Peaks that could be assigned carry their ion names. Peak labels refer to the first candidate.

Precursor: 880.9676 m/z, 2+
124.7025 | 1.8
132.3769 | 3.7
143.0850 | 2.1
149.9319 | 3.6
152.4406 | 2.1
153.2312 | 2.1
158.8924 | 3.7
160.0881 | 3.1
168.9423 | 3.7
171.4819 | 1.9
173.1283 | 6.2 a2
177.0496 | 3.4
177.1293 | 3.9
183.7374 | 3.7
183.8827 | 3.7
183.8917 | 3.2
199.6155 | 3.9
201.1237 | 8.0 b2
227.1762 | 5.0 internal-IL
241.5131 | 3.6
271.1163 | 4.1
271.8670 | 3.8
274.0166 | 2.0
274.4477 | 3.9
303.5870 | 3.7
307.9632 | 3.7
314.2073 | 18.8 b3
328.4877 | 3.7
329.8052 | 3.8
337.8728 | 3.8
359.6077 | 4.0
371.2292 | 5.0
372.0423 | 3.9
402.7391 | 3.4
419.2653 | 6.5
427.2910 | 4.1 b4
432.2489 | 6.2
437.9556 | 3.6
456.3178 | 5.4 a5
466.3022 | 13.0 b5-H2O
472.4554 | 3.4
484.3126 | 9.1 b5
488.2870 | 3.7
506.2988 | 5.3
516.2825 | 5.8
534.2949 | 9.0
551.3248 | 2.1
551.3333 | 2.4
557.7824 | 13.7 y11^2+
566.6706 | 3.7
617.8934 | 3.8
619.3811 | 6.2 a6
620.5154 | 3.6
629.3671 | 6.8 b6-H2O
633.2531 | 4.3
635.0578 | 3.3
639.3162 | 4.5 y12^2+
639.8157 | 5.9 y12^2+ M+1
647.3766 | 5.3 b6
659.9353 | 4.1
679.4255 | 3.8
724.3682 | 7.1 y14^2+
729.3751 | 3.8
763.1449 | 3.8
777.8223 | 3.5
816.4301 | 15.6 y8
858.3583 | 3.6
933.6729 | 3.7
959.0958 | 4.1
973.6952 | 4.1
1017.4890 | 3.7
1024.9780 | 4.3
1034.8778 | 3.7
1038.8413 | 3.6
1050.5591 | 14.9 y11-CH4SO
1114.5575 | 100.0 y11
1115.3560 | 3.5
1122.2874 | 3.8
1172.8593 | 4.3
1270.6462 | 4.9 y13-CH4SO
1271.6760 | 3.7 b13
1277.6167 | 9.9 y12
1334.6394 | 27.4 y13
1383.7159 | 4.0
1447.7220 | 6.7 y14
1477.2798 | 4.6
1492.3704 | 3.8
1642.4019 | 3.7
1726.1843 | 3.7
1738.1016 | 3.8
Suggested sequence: SILLGYPSNPTGAVM[+15.9949]PK (confidence 99%)
Elemental formula: C79H129N19O24S; Explained intensity: 54%; Bonds covered: 7 of 16; Measured neutral mass: 1759.921 Da

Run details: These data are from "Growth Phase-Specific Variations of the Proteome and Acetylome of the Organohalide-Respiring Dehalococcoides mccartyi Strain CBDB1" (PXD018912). Derived from Dehalococcoides mccartyi CBDB1. Sample details: strain: CBDB1; material: cells; medium: carbonate-buffered synthetic medium with acetate, hydrogen and 1,2,3-trichlorobenzene. The protein sample was treated with trypsin for digestion.